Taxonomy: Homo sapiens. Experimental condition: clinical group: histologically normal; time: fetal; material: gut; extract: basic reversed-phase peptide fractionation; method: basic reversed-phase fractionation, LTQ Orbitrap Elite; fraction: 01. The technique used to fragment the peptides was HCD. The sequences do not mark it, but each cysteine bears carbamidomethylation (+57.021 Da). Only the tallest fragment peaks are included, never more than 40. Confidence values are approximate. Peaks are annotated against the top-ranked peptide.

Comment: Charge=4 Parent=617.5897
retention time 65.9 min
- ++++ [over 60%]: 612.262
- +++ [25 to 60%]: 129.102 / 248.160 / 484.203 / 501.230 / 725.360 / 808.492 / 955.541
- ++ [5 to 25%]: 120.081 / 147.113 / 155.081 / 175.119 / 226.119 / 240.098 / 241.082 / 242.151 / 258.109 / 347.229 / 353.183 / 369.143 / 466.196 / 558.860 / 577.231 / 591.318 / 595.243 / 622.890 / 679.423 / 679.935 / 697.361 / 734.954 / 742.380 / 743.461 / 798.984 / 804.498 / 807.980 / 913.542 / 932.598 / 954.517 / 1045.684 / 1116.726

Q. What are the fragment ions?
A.
- y1-H2O, 129.102
- y1, 147.113
- int QE-H2O, 240.098
- b2, 241.082
- int QL, 242.151
- y2, 248.160
- int QE, 258.109
- y3, 347.229
- b4-H2O, 466.196
- b4, 484.203
- int EKDQ, 501.230
- y10^2, 558.860
- b5-NH3, 595.243
- b5, 612.262
- y11^2, 622.890
- y12^2, 679.423
- b6, 725.360
- y13-NH3^2, 734.954
- y13^2, 743.461
- y14-H2O^2, 798.984
- y7, 804.498
- y14^2, 807.980

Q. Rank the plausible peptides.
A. (pyro)-QEKDQLQEQLQALKESLKVTK - 99%

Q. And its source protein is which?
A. Nuclear mitotic apparatus protein 1 (NUMA1, Q14980), residues 695 to 715.